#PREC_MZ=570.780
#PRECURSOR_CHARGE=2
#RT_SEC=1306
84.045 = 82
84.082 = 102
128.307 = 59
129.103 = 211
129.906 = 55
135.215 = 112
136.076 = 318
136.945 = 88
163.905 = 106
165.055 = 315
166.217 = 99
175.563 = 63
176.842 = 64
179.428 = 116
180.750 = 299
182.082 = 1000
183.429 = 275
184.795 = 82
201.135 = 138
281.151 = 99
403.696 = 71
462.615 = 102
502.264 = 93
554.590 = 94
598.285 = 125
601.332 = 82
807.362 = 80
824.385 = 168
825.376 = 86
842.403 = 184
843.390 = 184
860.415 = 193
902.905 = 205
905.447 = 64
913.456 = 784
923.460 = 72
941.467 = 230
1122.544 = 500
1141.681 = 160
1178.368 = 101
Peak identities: 84.045 Imm-E-H2O, 84.082 Imm-K-NH3, 136.076 Imm-Y, 182.082 y1, 281.151 y2, 598.285 b5-NH3, 842.403 b8-H2O, 843.390 b8-NH3, 860.415 b8, 941.467 b9-H2O
Putative peptide: QTEKQSTGVY
Probability: 0.60
Neutral mass: 1139.545 Da

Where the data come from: The sample analysed here came from Homo sapiens. Sample conditions: material: lung tumor tissue; clinical group: non-small cell lung carcinoma; extract: MHC class I immunoprecipitation (W6/32), eluted peptides. Enzyme field: none; sample not digested. Which instrument? orbitrap.